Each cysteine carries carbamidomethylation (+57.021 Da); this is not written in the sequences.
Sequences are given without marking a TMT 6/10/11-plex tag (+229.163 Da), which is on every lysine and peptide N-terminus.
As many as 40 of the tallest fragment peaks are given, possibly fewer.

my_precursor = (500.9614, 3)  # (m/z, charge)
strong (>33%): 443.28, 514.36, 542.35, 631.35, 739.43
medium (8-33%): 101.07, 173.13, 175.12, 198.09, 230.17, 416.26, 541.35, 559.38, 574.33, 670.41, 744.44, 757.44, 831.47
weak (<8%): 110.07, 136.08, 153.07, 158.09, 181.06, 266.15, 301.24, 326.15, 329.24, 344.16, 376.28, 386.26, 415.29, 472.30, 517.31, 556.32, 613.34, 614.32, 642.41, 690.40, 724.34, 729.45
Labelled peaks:
  101.07 immonium Q
  158.09 y1-NH3+
  175.12 y1+
  230.17 tag ion
  301.24 a1+
  329.24 b1+
  386.26 b2+
  415.29 a3+
  416.26 y4+
  443.28 b3+
  514.36 a4+
  517.31 y5+
  542.35 b4+
  556.32 y6-H2O+
  574.33 y6+
  613.34 y7-H2O+
  614.32 y7-NH3+
  631.35 y7+
  642.41 a5+
  670.41 b5+
  729.45 a6+
  739.43 b6-H2O+
  744.44 y8+
  757.44 b6+
  831.47 y9+
ID: VGGVQSLGGTGALR
Confidence: secure
PTMs: only the fixed ones
Mass error: +0.1 ppm
Bond coverage: 11 of 13
Protein: Aspartate aminotransferase, cytoplasmic (GOT1, P17174)
Residues: 101-114
Precursor neutral mass: 1499.862 Da

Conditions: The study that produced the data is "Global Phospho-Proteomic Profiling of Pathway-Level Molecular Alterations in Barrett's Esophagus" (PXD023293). Derived from Homo sapiens. The proteins underwent trypsin digestion. Tandem mass spectra were obtained on Q Exactive HF-X. Fragment peaks have been charge-reduced to 1+ wherever their charge could be determined.